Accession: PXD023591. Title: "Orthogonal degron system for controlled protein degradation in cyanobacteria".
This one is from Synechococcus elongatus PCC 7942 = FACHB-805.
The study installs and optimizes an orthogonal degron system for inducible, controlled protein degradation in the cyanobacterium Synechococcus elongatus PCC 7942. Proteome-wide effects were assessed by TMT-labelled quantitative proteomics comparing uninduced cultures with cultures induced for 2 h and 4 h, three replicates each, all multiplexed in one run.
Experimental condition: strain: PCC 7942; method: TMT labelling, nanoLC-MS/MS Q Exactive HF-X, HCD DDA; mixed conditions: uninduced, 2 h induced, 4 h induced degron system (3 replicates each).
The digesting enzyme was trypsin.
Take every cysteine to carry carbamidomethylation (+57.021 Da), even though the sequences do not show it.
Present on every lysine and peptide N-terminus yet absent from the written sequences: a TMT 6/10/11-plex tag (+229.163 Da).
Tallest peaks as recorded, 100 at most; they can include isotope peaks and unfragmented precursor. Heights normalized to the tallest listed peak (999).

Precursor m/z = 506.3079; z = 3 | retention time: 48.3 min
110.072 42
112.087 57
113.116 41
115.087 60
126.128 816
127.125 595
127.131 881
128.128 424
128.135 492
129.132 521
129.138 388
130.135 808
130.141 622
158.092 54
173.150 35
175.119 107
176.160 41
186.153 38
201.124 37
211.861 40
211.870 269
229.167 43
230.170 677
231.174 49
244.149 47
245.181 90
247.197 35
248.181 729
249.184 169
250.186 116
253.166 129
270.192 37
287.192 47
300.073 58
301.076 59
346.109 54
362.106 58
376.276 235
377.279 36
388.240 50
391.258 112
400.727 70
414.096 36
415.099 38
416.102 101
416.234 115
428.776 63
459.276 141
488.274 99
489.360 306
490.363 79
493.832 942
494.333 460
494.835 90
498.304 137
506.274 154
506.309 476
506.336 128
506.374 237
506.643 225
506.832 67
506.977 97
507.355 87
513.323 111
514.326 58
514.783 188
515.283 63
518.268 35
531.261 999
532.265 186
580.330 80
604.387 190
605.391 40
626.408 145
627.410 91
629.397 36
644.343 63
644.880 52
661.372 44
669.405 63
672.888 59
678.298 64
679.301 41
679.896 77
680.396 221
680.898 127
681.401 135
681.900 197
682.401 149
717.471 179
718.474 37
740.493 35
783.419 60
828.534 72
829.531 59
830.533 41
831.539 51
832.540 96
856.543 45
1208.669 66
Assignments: 112.087 imm. R-NH3 | 126.128 tag reporter | 127.125 tag reporter | 127.131 tag reporter | 128.128 tag reporter | 128.135 tag reporter | 129.132 tag reporter | 129.138 tag reporter | 130.135 tag reporter | 130.141 tag reporter | 230.170 tag ion | 231.174 tag ion isotope | 245.181 y2++ | 287.192 b1+ | 376.276 y1+ | 377.279 y1+ isotope | 388.240 a2+ | 400.727 b5++ | 416.234 b2+ | 428.776 y5-NH3++ | 489.360 y2+ | 490.363 y2+ isotope | 493.832 y6++ | 494.333 y6++ isotope | 494.835 y6++ 2nd isotope | 498.304 internal-DLRL | 506.309 prec+++ | 506.643 prec+++ isotope | 506.977 prec+++ 2nd isotope | 514.783 b7++ | 515.283 b7++ isotope | 531.261 b3+ | 532.265 b3+ isotope | 604.387 y3+ | 605.391 y3+ isotope | 644.343 b4+ | 717.471 y4+ | 718.474 y4+ isotope | 783.419 b5-NH3+ | 856.543 y5-NH3+
Candidate: GEDLRLDLK
Match probability: 99%
Modifications: only the fixed ones; Molecular formula: C61[13C]8H119N15[15N]2O20; Monoisotopic mass: 1515.9026 Da; Mass error: -0.5 ppm; Bond coverage: 8 of 8; Protein match: Chaperone protein DnaJ (dnaJ, Q5N0G1); Residues: 118-126; Observed mass: 1515.902 Da; Order taken from the database: none
Another precursor seems to contribute: SPVIIVCASGGAR [z=3] - 175.119 y1+ | 513.323 b3+ | 518.268 y6+ | 626.408 b4+ | 678.298 y7+